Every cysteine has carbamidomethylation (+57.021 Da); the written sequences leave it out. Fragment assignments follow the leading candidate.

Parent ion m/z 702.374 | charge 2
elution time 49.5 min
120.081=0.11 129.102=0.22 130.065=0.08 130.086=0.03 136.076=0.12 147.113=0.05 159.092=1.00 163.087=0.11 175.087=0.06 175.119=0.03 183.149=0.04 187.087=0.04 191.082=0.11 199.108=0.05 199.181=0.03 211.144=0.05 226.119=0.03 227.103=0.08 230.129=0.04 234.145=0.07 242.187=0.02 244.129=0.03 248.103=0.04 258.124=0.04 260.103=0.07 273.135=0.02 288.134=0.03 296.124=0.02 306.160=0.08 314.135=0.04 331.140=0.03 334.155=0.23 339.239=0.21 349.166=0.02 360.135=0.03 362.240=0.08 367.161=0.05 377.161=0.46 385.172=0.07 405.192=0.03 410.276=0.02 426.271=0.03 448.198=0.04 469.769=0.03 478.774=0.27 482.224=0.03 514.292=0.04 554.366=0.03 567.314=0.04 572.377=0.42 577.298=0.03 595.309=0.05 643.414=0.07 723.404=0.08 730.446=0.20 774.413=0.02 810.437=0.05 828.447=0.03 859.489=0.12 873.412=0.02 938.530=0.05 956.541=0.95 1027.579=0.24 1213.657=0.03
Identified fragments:
y1 147.113
y2 234.145
y3 362.240
y5 572.377
y6 643.414
y7 730.446
y8 859.489
y9 956.541
y9^2 478.774
y10 1027.579
y10^2 514.292
y11 1213.657
b1 191.082
b2 377.161
b3 448.198
y1-H2O 129.102
y1-NH3 130.086
y5-H2O 554.366
y9-H2O 938.530
y9-H2O^2 469.769
a1 163.087
a2 349.166
internal PL-CO 183.149
internal PE-CO 199.108
internal PL 211.144
internal PE 227.103
internal WA-CO 230.129
internal LK 242.187
internal WA 258.124
internal PES-H2O 296.124
internal PES 314.135
internal PLK 339.239
internal APES 385.172
internal APLK 410.276
internal PLKS 426.271
internal PESAP 482.224
internal PESAPL 595.309
Imm-F 120.081
Imm-W 159.092
Proposed sequence: [Carbamyl]-FWAPESAPLKSK (0.99)
Calculated mass: 1402.7245 Da | Cleavages seen: 10 of 11 | Neutral mass: 1402.733 Da

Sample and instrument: Organism of origin: Homo sapiens. Recorded for this sample: clinical group: histologically normal; time: adult; material: natural killer cells; extract: basic reversed-phase peptide fractionation; method: basic reversed-phase fractionation, LTQ Orbitrap Elite; fraction: 17. Fragmentation = HCD.